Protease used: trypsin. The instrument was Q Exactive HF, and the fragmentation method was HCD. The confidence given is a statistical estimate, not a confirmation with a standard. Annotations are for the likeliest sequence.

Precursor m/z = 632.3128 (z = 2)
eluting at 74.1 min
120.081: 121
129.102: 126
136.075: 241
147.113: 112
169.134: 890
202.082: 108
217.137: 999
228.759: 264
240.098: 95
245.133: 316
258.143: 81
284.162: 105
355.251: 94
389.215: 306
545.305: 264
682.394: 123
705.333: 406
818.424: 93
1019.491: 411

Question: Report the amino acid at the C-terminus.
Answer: Lysine [K].

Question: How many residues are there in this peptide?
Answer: 11 amino acid residues.

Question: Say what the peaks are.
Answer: a2 at 217.137, y9 at 1019.491, y6 at 705.333, b2 at 245.133, y3 at 389.215, y5 at 545.305, y1-H2O at 129.102, y1 at 147.113, int SN at 202.082, y7 at 818.424, y2-NH3 at 258.143

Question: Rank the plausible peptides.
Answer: LMSNLC[+57.0215]GVNQK
Confidence: confident

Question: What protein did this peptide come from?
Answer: Protein kinase C-like 1 (tpa-1, P34722), residues 282 to 292.

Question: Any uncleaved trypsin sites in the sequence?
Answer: Zero missed sites.